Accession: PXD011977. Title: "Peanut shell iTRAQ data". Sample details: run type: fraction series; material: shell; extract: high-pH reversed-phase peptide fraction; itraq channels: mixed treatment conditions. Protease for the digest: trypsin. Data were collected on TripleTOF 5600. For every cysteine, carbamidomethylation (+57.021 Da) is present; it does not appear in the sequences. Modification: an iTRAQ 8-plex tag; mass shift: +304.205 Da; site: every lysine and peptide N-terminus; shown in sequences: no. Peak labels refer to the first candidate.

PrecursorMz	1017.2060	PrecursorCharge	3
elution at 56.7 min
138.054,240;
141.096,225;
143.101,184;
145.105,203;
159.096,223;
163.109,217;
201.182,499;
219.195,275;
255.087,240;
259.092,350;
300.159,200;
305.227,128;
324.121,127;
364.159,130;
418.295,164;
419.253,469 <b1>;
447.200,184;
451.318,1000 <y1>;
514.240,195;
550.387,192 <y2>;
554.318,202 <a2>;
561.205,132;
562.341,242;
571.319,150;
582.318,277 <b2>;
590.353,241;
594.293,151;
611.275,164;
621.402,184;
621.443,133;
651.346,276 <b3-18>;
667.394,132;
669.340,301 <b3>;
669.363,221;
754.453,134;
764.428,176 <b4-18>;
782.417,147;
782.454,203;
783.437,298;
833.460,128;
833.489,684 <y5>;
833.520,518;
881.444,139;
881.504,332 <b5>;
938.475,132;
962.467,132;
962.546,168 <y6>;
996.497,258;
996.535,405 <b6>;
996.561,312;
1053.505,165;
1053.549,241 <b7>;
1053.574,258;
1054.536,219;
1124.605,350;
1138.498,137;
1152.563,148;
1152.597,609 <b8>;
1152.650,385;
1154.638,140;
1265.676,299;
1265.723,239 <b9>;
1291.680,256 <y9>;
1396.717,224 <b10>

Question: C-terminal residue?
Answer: K (lysine).

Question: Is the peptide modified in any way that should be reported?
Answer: No, nothing to report.

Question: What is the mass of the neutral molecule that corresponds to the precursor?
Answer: 3048.596 Da, calculated as (m/z − 1.00728) × 3.

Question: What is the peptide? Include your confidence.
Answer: NYSLVDGVIMNTFTDLEPDAVK
Estimated confidence: very strong, 99%

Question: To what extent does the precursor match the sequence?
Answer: Calculation gives m/z 1017.2052, hence an error of +0.7 ppm.

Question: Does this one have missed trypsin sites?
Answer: No missed cleavages.

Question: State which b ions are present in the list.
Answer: b1, b2, b3, b5, b6, b7, b8, b9 and b10.

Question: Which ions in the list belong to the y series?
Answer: y1, y2, y5, y6 and y9.